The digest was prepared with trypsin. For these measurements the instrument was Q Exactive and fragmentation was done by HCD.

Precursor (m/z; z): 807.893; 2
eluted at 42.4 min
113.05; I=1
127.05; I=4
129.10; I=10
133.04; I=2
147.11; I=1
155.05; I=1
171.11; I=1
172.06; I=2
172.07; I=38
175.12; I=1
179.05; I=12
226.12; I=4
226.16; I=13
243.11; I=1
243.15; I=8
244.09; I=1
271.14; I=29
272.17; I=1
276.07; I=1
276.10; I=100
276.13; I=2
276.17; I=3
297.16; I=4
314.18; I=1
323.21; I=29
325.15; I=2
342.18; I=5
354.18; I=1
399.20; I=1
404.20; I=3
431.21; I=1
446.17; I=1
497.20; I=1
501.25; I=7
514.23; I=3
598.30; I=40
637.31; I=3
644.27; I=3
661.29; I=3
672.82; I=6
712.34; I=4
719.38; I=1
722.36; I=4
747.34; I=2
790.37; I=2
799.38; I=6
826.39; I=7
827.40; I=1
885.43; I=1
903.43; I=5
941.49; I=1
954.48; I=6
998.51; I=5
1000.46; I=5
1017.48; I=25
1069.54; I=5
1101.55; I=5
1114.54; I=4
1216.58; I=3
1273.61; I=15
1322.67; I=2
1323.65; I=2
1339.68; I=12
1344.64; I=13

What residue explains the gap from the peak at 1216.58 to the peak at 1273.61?
The gap comes to 57.03. The residue that fits is glycine (G), residue mass 57.02.

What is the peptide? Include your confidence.
GNVAGDFKNNPPKPC(+57.02) (99%)

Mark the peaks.
133.04	imm. C(cam)
155.05	b2-NH3
171.11	int VA
172.07	b2
179.05	y1
226.16	int PK
243.15	a3
244.09	int AGD
271.14	b3
276.10	y2
314.18	a4
323.21	int PPK
325.15	b4-NH3
342.18	b4
399.20	b5
404.20	y3
497.20	b6-NH3
501.25	y4
514.23	b6
598.30	y5
637.31	y11++
644.27	b7-NH3
661.29	b7
672.82	y12++
712.34	y6
722.36	y13++
799.38	precursor-NH3++
826.39	y7
885.43	b9-H2O
903.43	b9
954.48	y8
1000.46	b10-NH3
1017.48	b10
1101.55	y9
1114.54	b11
1216.58	y10
1273.61	y11
1339.68	b13
1344.64	y12

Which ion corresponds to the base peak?
m/z 276.10 is y2: the last 2 residues (PC), charge 1+.

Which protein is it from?
Elongation factor 1-alpha (NEMVEDRAFT_v1g247215, A7SSW8), residues 329 to 343; it is shared, with other genes numbering 1.